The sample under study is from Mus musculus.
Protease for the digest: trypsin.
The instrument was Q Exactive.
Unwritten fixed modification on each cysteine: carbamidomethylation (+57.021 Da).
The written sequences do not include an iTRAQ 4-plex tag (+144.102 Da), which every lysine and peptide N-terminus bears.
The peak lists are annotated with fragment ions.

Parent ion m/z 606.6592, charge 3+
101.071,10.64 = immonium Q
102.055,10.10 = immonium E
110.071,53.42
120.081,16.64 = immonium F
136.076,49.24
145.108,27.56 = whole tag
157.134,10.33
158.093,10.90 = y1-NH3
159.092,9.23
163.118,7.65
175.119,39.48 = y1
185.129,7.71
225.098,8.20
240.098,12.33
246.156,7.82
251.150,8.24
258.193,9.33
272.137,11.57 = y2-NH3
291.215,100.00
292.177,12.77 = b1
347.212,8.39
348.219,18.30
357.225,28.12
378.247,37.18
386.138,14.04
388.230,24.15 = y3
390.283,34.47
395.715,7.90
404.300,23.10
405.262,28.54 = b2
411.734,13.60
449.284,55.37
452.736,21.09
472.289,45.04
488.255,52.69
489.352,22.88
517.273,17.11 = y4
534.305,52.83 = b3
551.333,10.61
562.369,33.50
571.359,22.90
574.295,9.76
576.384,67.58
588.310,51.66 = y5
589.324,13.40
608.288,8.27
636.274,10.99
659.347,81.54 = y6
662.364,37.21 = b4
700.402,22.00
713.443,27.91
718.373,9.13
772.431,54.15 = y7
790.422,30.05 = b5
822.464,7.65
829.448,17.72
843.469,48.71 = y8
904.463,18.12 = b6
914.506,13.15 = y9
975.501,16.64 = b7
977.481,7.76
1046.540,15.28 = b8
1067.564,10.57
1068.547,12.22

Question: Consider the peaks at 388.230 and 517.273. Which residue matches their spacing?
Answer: The gap comes to 129.043. The residue that fits is glutamate (E), residue mass 129.043.

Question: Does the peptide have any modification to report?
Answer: No reportable modification.

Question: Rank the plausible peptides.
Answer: {"FLEQQNAALAAEVNR": "high, 99%"}

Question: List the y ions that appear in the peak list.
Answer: y1, y3, y4, y5, y6, y7, y8 and y9.

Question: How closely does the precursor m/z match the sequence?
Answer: Theoretical m/z = 606.6591, thus error = +0.2 ppm.